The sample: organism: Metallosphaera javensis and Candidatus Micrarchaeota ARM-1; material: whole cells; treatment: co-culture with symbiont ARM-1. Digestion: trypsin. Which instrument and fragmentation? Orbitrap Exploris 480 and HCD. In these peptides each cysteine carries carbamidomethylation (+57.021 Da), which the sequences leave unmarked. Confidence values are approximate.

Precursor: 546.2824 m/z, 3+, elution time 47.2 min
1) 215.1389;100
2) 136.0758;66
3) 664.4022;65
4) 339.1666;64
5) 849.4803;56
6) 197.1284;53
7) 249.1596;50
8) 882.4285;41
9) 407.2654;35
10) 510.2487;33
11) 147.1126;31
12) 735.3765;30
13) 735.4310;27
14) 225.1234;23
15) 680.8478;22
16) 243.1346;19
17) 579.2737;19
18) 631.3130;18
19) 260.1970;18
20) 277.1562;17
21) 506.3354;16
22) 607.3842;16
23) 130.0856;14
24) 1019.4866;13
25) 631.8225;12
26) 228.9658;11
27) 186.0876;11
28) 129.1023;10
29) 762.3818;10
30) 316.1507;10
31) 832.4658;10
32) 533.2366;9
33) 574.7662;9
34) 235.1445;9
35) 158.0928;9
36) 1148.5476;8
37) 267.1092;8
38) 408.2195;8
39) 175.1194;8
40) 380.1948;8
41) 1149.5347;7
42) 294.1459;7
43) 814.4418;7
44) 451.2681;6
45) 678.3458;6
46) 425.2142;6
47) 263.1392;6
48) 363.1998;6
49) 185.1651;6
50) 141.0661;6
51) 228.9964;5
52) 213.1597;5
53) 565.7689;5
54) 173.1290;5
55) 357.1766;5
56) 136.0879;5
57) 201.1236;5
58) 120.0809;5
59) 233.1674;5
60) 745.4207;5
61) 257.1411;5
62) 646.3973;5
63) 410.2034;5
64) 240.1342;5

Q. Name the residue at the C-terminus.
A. Arginine, R.

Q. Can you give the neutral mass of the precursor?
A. It comes to 1635.825 Da, via (m/z − 1.00728) × 3.

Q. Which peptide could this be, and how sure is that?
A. LYVLEHFGVSESTR 99%

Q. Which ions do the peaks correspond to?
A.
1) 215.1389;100 ?
2) 136.0758;66 immonium Y
3) 664.4022;65 ?
4) 339.1666;64 ?
5) 849.4803;56 ?
6) 197.1284;53 ?
7) 249.1596;50 a2
8) 882.4285;41 y8
9) 407.2654;35 ?
10) 510.2487;33 y9++
11) 147.1126;31 ?
12) 735.3765;30 y7
13) 735.4310;27 ?
14) 225.1234;23 ?
15) 680.8478;22 y12++
16) 243.1346;19 ?
17) 579.2737;19 y5
18) 631.3130;18 y11++
19) 260.1970;18 ?
20) 277.1562;17 b2
21) 506.3354;16 ?
22) 607.3842;16 ?
23) 130.0856;14 ?
24) 1019.4866;13 y9
25) 631.8225;12 ?
26) 228.9658;11 ?
27) 186.0876;11 ?
28) 129.1023;10 ?
29) 762.3818;10 y13++
30) 316.1507;10 internal VSE
31) 832.4658;10 ?
32) 533.2366;9 ?
33) 574.7662;9 y10++
34) 235.1445;9 ?
35) 158.0928;9 y1-NH3
36) 1148.5476;8 y10
37) 267.1092;8 ?
38) 408.2195;8 ?
39) 175.1194;8 y1
40) 380.1948;8 internal LEH
41) 1149.5347;7 ?
42) 294.1459;7 ?
43) 814.4418;7 ?
44) 451.2681;6 ?
45) 678.3458;6 y6
46) 425.2142;6 ?
47) 263.1392;6 ?
48) 363.1998;6 y3
49) 185.1651;6 ?
50) 141.0661;6 ?
51) 228.9964;5 ?
52) 213.1597;5 ?
53) 565.7689;5 y10-H2O++
54) 173.1290;5 ?
55) 357.1766;5 ?
56) 136.0879;5 ?
57) 201.1236;5 ?
58) 120.0809;5 immonium F
59) 233.1674;5 ?
60) 745.4207;5 ?
61) 257.1411;5 ?
62) 646.3973;5 ?
63) 410.2034;5 ?
64) 240.1342;5 ?

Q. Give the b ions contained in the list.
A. b2.

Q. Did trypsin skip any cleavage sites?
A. Zero missed sites.